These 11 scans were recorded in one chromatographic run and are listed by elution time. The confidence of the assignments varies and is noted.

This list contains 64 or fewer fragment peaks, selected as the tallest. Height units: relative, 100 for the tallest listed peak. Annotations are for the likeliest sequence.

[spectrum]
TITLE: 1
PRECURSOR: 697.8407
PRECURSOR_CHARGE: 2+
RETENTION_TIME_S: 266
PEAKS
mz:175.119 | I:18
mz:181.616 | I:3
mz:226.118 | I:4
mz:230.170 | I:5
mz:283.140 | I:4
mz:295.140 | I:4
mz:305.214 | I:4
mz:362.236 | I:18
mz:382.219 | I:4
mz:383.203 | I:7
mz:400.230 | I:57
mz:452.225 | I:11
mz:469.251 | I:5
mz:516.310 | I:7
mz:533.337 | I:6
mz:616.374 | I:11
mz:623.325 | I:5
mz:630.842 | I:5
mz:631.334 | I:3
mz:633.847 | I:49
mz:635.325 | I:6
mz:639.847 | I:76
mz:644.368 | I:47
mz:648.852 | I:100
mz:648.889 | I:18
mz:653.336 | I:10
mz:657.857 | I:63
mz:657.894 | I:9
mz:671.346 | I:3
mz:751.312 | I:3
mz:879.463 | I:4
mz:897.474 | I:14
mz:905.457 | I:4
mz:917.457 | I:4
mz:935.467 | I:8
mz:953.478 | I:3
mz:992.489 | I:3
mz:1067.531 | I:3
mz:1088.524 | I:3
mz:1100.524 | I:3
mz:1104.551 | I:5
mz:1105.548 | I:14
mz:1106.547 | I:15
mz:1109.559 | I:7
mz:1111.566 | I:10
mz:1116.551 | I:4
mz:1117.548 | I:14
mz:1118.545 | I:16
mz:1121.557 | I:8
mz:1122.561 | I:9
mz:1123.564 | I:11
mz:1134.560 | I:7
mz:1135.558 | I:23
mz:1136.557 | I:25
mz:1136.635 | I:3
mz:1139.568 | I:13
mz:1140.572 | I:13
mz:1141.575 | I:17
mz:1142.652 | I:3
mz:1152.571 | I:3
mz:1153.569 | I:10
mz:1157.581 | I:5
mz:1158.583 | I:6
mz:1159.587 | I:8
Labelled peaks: y1 175.119 | y3 400.230 | y6 751.312 | b1 362.236 | b3 516.310 | b4 644.368 | y3-H2O 382.219 | y3-NH3 383.203 | y4-H3PO4 469.251 | y6-H3PO4 653.336 | y9-H3PO4 935.467 | b7-H3PO4 897.474 | a4 616.374 | precursor-H3PO4++ 648.852 | int PGQ 283.140 | cleaved tag 305.214
Ranked matches:
  (+304.21)-GPGQPSS(+79.97)PQR (0.98)
Formula: C49[13C]7H93N16[15N]2O21P
Bond coverage: 5 of 9
Protein's organism: Homo sapiens

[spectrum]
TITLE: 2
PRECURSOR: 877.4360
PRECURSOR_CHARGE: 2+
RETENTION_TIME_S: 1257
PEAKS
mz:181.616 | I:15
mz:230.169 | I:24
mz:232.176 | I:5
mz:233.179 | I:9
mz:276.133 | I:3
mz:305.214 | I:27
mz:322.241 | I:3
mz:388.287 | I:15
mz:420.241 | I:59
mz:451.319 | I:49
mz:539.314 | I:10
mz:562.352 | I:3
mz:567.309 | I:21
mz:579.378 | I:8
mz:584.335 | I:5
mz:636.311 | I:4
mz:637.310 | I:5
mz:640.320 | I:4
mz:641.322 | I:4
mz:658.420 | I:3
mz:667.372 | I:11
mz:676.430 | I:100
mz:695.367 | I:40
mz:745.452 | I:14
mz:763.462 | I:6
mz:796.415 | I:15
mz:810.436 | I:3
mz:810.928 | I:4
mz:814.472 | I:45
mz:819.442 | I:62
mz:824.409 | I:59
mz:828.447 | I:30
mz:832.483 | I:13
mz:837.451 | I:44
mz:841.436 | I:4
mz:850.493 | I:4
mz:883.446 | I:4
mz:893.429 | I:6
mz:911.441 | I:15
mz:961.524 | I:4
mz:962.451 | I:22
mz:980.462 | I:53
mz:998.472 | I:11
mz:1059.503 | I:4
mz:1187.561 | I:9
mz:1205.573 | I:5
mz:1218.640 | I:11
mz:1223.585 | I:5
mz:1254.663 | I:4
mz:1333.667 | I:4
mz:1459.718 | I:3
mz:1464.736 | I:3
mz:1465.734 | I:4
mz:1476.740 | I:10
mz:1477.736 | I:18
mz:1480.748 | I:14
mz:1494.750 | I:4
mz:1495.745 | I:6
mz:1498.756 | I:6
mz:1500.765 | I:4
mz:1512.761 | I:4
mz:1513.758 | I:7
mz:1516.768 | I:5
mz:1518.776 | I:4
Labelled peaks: y1 451.319 | y2 579.378 | y3 676.430 | y6 1059.503 | y7 1187.561 | b1 420.241 | b2 567.309 | b3 695.367 | b4 824.409 | b5 911.441 | y2-NH3 562.352 | y3-H2O 658.420 | y4-H3PO4 745.452 | y5-H3PO4 832.483 | y6-H3PO4 961.524 | b5-H2O 893.429 | b6-H3PO4 980.462 | b8-H3PO4 1205.573 | a2 539.314 | a3 667.372 | a4 796.415 | a5 883.446 | precursor-H3PO4++ 828.447 | int FQ 276.133 | cleaved tag 305.214
Ranked matches:
  (+304.21)-DFQESS(+79.97)PQK(+304.21) (0.98)
Formula: C61[13C]14H119N14[15N]4O27P
Bond coverage: 8 of 8
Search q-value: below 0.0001
Protein's organism: Homo sapiens

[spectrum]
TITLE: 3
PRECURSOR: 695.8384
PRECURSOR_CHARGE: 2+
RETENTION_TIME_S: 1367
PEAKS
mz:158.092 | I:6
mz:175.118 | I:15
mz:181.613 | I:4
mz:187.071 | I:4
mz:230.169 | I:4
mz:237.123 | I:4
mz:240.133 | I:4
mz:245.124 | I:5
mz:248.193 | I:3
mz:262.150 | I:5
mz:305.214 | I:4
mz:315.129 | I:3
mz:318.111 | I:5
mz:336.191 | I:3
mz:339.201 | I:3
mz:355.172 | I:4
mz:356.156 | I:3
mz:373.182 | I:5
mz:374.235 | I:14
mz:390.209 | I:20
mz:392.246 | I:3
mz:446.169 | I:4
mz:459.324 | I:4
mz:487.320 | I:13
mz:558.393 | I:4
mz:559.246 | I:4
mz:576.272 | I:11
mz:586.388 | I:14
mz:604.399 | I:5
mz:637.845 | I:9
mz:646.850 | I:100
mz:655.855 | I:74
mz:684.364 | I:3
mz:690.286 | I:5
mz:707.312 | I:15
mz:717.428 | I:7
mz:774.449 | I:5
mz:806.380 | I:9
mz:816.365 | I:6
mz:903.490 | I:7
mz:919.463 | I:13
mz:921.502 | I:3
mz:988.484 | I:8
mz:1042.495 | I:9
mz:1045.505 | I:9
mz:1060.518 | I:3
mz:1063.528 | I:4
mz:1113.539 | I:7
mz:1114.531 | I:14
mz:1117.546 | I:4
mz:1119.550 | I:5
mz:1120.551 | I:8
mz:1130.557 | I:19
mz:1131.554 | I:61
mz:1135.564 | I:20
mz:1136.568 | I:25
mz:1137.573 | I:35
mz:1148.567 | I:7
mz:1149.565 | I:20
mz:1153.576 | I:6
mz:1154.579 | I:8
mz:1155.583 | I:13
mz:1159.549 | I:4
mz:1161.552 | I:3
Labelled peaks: y1 175.118 | y2 262.150 | y3 390.209 | y5 576.272 | y6 707.312 | y7 806.380 | y8 919.463 | b3 684.364 | y1-NH3 158.092 | y2-NH3 245.124 | y3-NH3 373.182 | y5-NH3 559.246 | y6-NH3 690.286 | b2-H3PO4 487.320 | b3-H3PO4 586.388 | b4-H3PO4 717.428 | b5-H3PO4 774.449 | b6-H3PO4 903.490 | precursor-H3PO4++ 646.850 | int GEQ 315.129 | int MGE 318.111 | int MGEQ 446.169 | cleaved tag 305.214
Ranked matches:
  (+304.21)-S(+79.97)LVMGEQSR (0.99)
Formula: C48[13C]7H97N14[15N]2O21PS
Bond coverage: 7 of 8
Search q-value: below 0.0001
Protein's organism: Homo sapiens

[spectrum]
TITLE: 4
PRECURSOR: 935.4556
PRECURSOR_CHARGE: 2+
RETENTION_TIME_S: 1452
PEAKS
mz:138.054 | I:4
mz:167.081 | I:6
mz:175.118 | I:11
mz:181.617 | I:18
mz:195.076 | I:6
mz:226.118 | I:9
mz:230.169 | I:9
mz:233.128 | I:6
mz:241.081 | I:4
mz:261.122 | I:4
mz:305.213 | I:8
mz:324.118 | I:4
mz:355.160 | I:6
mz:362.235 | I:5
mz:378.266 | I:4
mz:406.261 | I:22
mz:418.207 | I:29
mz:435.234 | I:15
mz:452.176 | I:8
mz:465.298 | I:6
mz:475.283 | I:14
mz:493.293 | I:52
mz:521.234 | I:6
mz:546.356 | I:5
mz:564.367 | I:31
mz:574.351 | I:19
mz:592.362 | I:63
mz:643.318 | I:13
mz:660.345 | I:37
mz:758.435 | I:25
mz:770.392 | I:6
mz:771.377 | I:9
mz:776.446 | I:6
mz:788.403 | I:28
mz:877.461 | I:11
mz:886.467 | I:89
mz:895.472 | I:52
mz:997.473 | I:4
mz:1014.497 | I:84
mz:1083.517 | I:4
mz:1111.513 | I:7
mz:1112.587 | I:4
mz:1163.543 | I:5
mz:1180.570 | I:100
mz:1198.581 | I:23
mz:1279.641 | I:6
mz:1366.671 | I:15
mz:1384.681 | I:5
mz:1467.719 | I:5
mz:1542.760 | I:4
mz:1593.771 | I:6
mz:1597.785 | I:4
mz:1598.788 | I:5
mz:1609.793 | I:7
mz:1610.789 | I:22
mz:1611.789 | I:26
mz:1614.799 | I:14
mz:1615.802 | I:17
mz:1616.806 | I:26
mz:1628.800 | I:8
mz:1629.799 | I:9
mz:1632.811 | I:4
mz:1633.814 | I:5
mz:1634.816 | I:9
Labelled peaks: y1 175.118 | y3 435.234 | y5 660.345 | y6 788.403 | y8 1014.497 | b1 406.261 | b2 493.293 | b3 592.362 | y3-NH3 418.207 | y5-NH3 643.318 | y6-NH3 771.377 | y8-NH3 997.473 | y9-H3PO4 1083.517 | y10-H3PO4 1180.570 | y11-H3PO4 1279.641 | y12-H3PO4 1366.671 | b2-H2O 475.283 | b3-H2O 574.351 | b5-H3PO4 758.435 | b8-H3PO4 1112.587 | a1 378.266 | a2 465.298 | a3 564.367 | precursor-H3PO4++ 886.467 | int QP 226.118 | int PY-CO 233.128 | int PY 261.122 | int PEQ 355.160 | cleaved tag 305.213
Ranked matches:
  (+304.21)-TSVPS(+79.97)PEQPQPYR (0.99)
Formula: C73[13C]7H126N19[15N]2O28P
Bond coverage: 8 of 12
Protein's organism: Homo sapiens

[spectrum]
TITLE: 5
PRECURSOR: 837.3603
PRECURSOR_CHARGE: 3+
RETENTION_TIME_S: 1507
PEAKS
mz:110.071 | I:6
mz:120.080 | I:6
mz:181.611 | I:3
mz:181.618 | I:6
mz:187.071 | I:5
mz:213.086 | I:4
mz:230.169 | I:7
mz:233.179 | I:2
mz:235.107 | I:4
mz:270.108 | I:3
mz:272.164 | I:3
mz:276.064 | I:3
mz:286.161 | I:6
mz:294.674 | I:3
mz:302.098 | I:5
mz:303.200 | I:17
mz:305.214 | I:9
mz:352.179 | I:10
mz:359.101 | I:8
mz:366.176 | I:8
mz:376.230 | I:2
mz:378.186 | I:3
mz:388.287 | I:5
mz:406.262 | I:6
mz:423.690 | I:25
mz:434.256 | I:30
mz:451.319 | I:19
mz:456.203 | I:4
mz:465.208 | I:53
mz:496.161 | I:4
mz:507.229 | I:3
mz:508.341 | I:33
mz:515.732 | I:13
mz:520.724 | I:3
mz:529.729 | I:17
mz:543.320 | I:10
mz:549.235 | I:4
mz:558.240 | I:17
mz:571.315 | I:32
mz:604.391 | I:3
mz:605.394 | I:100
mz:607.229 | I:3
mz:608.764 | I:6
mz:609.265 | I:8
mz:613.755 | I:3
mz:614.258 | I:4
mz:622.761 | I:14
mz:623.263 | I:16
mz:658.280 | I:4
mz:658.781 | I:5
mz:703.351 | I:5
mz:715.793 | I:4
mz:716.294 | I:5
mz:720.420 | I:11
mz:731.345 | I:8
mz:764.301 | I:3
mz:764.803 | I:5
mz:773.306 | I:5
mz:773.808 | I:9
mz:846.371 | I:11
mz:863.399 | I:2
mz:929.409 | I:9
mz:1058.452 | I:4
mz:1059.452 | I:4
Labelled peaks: y1 451.319 | y2 508.341 | y3 605.394 | y3++ 303.200 | y4 720.420 | b1 434.256 | b2 571.315 | b2++ 286.161 | b3 731.345 | b3++ 366.176 | b4 846.371 | b4++ 423.690 | b7++ 607.229 | b5-H3PO4 929.409 | b5-H3PO4++ 465.208 | b6-H3PO4 1058.452 | b6-H3PO4++ 529.729 | b7-H3PO4++ 558.240 | b8-H3PO4++ 622.761 | b9-H3PO4++ 658.280 | b10-H3PO4++ 715.793 | b11-H3PO4++ 773.306 | a1 406.262 | a2 543.320 | a3 703.351 | int EG 187.071 | int DP 213.086 | int DPG 270.108 | int C(+57.02)D 276.064 | int ADD 302.098 | imm. H 110.071 | imm. F 120.080 | cleaved tag 305.214 | b8-H3PO4++ M+1 623.263 | b9-H3PO4++ M+1 658.781 | b10-H3PO4++ M+1 716.294 | b11-H3PO4++ M+1 773.808 | b6-H3PO4 M+1 1059.452
Ranked matches:
  (+304.21)-EHC(+57.02)DT(+79.97)EGEADDFDPGK(+304.21) (0.99)
Formula: C89[13C]14H155N22[15N]4O42PS
Bond coverage: 9 of 15
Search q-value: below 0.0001
Protein's organism: Homo sapiens

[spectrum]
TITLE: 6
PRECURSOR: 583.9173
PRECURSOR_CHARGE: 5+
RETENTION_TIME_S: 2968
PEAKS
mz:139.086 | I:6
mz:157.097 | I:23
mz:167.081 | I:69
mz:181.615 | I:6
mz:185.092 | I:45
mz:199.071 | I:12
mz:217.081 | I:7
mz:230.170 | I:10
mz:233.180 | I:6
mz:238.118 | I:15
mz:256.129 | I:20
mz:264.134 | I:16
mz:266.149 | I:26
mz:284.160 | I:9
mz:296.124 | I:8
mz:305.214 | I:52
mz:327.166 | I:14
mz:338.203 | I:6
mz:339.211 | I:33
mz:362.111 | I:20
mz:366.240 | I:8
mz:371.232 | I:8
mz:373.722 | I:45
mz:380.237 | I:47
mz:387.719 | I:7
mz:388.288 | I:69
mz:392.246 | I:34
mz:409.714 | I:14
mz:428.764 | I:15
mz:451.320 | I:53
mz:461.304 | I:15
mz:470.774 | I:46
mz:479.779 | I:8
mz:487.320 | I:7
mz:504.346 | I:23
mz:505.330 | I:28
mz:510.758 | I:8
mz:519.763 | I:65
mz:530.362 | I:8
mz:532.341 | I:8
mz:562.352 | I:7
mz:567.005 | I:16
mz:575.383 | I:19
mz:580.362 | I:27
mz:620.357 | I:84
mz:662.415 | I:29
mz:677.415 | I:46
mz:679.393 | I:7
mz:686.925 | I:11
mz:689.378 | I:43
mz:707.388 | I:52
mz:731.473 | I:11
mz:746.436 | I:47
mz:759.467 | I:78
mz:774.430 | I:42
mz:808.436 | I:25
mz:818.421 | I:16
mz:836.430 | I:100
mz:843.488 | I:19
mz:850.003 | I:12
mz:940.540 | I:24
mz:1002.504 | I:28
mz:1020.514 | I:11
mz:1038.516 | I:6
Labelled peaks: y1 451.320 | y2 580.362 | y3 677.415 | y3++ 339.211 | y6 1038.516 | y6++ 519.763 | b1 392.246 | b2 505.330 | b3 620.357 | b4 707.388 | b5 836.430 | b7 1020.514 | y2-H2O 562.352 | y4-H3PO4 746.436 | y4-H3PO4++ 373.722 | y5-H3PO4 843.488 | y6-H3PO4 940.540 | y6-H3PO4++ 470.774 | y6-H2O++ 510.758 | y7-H3PO4++ 686.925 | y11-H3PO4++ 850.003 | b2-H2O 487.320 | b4-H2O 689.378 | b5-H2O 818.421 | b7-H2O 1002.504 | a4 679.393 | a5 808.436 | int PS-CO 157.097 | int PS-H2O 167.081 | int PS 185.092 | int SE-H2O 199.071 | int SE 217.081 | int PSA-H2O 238.118 | int PSA 256.129 | int PSV-H2O 266.149 | int PSV 284.160 | int PSAA 327.166 | int PPS(+79.97) 362.111 | int AK(+304.21) 504.346 | int K(+304.21)P 530.362 | int AAK(+304.21) 575.383 | int SAAK(+304.21) 662.415 | int PSAAK(+304.21) 759.467 | cleaved tag 305.214
Ranked matches:
  (+304.21)-SLDSEPSVPSAAK(+304.21)PPS(+79.97)PEK(+304.21) (0.99)
Formula: C107[13C]21H211N24[15N]6O43P
Bond coverage: 10 of 18
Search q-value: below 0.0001
Protein's organism: Homo sapiens

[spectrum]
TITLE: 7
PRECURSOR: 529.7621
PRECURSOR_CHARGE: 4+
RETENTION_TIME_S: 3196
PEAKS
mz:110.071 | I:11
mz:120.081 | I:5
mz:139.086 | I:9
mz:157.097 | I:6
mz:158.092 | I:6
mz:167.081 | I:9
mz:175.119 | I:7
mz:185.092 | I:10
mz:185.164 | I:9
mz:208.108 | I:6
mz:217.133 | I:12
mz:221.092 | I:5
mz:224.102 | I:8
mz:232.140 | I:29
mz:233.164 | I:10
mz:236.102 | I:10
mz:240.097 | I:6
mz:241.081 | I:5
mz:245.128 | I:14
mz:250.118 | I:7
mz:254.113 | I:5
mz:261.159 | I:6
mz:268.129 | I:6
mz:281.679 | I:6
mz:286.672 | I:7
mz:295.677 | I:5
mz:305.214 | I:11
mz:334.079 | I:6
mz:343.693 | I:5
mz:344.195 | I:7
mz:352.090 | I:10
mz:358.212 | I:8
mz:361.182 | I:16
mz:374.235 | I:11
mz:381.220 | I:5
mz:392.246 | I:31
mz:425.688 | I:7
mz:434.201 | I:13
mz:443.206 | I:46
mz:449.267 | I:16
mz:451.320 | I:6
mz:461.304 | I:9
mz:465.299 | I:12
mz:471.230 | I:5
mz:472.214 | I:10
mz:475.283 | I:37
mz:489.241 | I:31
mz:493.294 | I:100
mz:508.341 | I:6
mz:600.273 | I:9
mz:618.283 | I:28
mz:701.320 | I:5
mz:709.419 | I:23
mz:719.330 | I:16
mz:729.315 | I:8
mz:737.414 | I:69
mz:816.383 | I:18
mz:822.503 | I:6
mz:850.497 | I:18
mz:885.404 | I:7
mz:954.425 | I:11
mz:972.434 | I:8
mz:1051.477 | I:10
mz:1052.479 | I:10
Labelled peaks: y1 175.119 | y2 232.140 | y3 361.182 | y4 489.241 | y5 618.283 | y6 719.330 | y7 816.383 | b1 392.246 | b2 493.294 | b4 737.414 | b5 850.497 | y1-NH3 158.092 | y4-H2O 471.230 | y4-NH3 472.214 | y5-H2O 600.273 | y6-H2O 701.320 | y8-H3PO4 885.404 | y8-H3PO4++ 443.206 | y9-H3PO4 972.434 | b2-H2O 475.283 | a2 465.299 | a4 709.419 | a5 822.503 | int PS-CO 157.097 | int PS-H2O 167.081 | int PS 185.092 | int PF-CO 217.133 | int FI-CO 233.164 | int PF 245.128 | int FI 261.159 | int PSS(+79.97)-H2O 334.079 | int PSS(+79.97) 352.090 | int PFI 358.212 | imm. F 120.081 | cleaved tag 305.214
Ranked matches:
  (+304.21)-STPFIVPSS(+79.97)PTEQEGR (0.95)
Formula: C83[13C]7H144N21[15N]2O33P
Bond coverage: 11 of 15
Protein's organism: Homo sapiens

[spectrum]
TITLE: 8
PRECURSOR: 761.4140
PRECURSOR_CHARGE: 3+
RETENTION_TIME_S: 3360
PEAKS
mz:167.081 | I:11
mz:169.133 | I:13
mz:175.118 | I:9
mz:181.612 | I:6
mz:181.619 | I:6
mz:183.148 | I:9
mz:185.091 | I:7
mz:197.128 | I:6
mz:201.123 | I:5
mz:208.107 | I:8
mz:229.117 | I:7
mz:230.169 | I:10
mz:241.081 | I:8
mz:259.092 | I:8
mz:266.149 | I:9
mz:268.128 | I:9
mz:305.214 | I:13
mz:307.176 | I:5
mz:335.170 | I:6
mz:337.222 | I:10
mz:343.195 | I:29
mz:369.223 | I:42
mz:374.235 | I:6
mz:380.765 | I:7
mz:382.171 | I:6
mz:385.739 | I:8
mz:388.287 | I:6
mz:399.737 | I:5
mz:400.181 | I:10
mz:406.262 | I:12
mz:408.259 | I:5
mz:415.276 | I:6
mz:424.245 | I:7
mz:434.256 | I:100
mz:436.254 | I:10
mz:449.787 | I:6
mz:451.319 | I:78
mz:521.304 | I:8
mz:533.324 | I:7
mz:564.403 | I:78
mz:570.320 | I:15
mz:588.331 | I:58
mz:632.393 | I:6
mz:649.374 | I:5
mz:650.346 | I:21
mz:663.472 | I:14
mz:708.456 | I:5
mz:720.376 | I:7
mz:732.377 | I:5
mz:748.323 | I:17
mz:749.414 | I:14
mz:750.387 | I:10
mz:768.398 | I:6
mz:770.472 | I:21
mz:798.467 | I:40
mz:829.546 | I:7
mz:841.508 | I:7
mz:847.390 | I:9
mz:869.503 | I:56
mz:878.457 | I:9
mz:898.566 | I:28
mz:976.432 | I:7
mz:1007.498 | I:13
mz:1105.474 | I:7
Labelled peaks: y1 451.319 | y2 564.403 | y3 663.472 | y4++ 380.765 | b1 434.256 | b3 588.331 | b5 798.467 | b6 869.503 | y5-H3PO4 829.546 | y5-H3PO4++ 415.276 | b3-H2O 570.320 | a1 406.262 | a5 770.472 | a6 841.508 | int PS-H2O 167.081 | int PV-CO 169.133 | int PS 185.091 | int PV 197.128 | int PSTN 400.181 | int PGPIA 436.254 | cleaved tag 305.214
Ranked matches:
  (+304.21)-EPGPIAPSTNSS(+79.97)PVLK(+304.21) (0.90)
Formula: C86[13C]14H167N20[15N]4O33P
Bond coverage: 8 of 15
Protein's organism: Homo sapiens

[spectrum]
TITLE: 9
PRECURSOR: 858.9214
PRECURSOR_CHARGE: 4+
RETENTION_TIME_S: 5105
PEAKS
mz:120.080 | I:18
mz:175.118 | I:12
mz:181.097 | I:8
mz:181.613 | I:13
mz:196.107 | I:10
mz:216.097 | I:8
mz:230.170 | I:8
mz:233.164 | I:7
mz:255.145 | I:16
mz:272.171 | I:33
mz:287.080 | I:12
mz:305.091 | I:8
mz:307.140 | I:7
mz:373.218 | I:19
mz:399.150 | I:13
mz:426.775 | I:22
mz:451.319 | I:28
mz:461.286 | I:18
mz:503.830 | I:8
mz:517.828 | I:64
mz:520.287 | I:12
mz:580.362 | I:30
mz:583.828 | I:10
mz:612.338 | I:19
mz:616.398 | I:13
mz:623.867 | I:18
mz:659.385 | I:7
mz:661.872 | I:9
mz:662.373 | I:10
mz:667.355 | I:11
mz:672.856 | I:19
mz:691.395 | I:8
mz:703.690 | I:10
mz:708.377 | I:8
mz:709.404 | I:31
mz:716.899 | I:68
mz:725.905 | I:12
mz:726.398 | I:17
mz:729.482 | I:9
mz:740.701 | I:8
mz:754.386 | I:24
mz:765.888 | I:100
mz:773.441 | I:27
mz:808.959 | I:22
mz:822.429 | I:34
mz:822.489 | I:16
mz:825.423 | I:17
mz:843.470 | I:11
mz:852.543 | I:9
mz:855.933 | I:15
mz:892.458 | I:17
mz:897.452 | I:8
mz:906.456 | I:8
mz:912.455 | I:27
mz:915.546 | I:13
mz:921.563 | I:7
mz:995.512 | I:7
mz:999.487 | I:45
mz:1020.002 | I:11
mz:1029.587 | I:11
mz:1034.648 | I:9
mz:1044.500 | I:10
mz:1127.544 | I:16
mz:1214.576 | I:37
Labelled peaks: y1 175.118 | y2 272.171 | y3 373.218 | y4 520.287 | y5 667.355 | y6 754.386 | y7 825.423 | y8 912.455 | y9 999.487 | y10 1127.544 | y11 1214.576 | b2 852.543 | b2++ 426.775 | b6++ 672.856 | b7++ 708.377 | b8++ 765.888 | b9++ 822.429 | y2-NH3 255.145 | b3-H3PO4 921.563 | b3-H3PO4++ 461.286 | b4-H3PO4 1034.648 | b4-H3PO4++ 517.828 | b6-H3PO4++ 623.867 | b7-H3PO4++ 659.385 | b8-H3PO4++ 716.899 | b9-H3PO4++ 773.441 | b10-H3PO4++ 808.959 | b11-H2O++ 892.458 | b14-H2O++ 1044.500 | int SQ 216.097 | int SC(+57.02)G-H2O 287.080 | int SC(+57.02)G 305.091 | int PDAD 399.150 | imm. F 120.080
Ranked matches:
  (+304.21)-K(+304.21)DS(+79.97)LPDADLASC(+57.02)GSLSQSSASFFTPR (0.99)
Formula: C132[13C]14H233N34[15N]4O52PS
Bond coverage: 16 of 25
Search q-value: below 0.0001
Protein's organism: Homo sapiens

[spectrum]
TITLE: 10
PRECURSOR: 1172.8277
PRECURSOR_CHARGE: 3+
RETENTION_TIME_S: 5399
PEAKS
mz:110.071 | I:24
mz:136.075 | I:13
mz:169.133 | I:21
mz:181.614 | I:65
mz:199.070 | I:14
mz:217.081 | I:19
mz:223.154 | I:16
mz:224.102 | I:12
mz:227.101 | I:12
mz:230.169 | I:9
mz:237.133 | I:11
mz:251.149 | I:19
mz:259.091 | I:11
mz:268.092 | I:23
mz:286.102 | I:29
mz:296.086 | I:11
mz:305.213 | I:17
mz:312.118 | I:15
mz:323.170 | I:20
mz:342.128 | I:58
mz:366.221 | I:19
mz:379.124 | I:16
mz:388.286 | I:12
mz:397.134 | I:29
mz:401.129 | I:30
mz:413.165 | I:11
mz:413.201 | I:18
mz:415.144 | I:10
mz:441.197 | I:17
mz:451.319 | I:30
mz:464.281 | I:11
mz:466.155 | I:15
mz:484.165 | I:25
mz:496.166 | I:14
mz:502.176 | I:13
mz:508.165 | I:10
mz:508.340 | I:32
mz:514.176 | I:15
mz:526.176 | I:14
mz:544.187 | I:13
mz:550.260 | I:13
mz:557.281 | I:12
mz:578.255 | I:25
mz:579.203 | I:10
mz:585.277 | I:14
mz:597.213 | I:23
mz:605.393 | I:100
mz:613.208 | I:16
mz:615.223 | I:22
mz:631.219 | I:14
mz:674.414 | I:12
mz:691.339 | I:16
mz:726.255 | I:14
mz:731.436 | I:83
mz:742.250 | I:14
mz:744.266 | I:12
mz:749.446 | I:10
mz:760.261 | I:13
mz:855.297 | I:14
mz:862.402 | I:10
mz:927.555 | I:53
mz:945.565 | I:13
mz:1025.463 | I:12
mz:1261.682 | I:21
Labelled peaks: y1 451.319 | y2 508.340 | y3 605.393 | y4-H3PO4 674.414 | y5-H3PO4 731.436 | y5-H3PO4++ 366.221 | y7-H3PO4 927.555 | y7-H3PO4++ 464.281 | y11-H3PO4 1261.682 | b3-H3PO4 312.118 | b5-H3PO4 514.176 | b6-H3PO4 615.223 | b7-H3PO4 744.266 | int PED 342.128 | int DAPE 413.165 | int PEDV 441.197 | int PEDVH 578.255 | int PEDVHL 691.339 | imm. H 110.071 | imm. Y 136.075 | cleaved tag 305.213
Ranked matches:
  (+42.01)-AS(+79.97)ESDTEEFYDAPEDVHLGGGYPVGS(+79.97)PGK(+304.21) (0.45)
  (+42.01)-ASES(+79.97)DTEEFYDAPEDVHLGGGYPVGS(+79.97)PGK(+304.21) (0.30)
  (+42.01)-ASESDT(+79.97)EEFYDAPEDVHLGGGYPVGS(+79.97)PGK(+304.21) (0.10)
  (+42.01)-ASESDTEEFY(+79.97)DAPEDVHLGGGYPVGS(+79.97)PGK(+304.21) (0.05)
Protein's organism: Homo sapiens

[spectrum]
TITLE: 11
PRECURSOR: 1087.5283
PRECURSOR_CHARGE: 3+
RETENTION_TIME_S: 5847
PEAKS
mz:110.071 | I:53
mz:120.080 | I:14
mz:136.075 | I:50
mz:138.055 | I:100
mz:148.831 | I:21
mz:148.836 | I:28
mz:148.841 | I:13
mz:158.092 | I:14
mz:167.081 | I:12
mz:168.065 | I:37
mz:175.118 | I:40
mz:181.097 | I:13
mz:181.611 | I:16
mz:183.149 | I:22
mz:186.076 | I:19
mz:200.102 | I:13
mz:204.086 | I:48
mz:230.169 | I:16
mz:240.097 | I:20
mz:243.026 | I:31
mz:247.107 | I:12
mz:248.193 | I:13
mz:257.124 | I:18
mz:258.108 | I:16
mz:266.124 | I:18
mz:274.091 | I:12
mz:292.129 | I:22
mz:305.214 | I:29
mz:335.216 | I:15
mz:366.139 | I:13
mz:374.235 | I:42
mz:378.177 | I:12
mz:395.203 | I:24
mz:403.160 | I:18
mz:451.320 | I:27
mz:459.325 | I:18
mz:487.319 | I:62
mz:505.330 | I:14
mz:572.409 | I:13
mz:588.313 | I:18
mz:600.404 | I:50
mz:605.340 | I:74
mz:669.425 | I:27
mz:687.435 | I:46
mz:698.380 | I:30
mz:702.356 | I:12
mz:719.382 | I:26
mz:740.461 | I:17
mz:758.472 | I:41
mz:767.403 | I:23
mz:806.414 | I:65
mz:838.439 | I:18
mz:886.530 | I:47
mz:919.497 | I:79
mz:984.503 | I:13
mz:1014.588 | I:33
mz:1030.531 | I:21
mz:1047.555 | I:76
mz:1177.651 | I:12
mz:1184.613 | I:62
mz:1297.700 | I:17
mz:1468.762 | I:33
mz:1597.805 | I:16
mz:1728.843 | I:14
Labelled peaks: y1 175.118 | y3 395.203 | y5 605.340 | y6 719.382 | y7 806.414 | y8 919.497 | y9 1047.555 | y10 1184.613 | y11 1297.700 | y13 1468.762 | y14 1597.805 | y15 1728.843 | b3 698.380 | b6 984.503 | y1-NH3 158.092 | y3-NH3 378.177 | y5-NH3 588.313 | y6-NH3 702.356 | y9-NH3 1030.531 | b2-H3PO4 487.319 | b3-H3PO4 600.404 | b4-H3PO4 687.435 | b4-H2O 767.403 | b5-H3PO4 758.472 | b5-H2O 838.439 | b6-H3PO4 886.530 | b7-H3PO4 1014.588 | b8-H3PO4 1177.651 | int AQ 200.102 | int QE-H2O 240.097 | int QQ 257.124 | int QE 258.108 | int HQ 266.124 | int QY 292.129 | imm. H 110.071 | imm. Y 136.075 | cleaved tag 305.214
Ranked matches:
  (+304.21)-S(+79.97)LLSAQQYQEMEGNLHQLSNPIGYR (0.99)
Formula: C132[13C]7H220N37[15N]2O47PS
Bond coverage: 14 of 24
Protein's organism: Homo sapiens

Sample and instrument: The sample was sourced from Homo sapiens. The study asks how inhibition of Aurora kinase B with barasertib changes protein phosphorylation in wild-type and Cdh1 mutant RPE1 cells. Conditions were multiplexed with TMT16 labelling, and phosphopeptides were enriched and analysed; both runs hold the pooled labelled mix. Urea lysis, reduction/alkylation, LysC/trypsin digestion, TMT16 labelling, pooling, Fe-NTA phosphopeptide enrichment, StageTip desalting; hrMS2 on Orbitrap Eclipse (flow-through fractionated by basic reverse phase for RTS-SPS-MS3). Sample details: strain: RPE1; material: cells; tmt mix: wild type and Cdh1 mutant, barasertib and untreated. Digested with trypsin. The instrument in this experiment was Orbitrap Eclipse; ions were fragmented by HCD.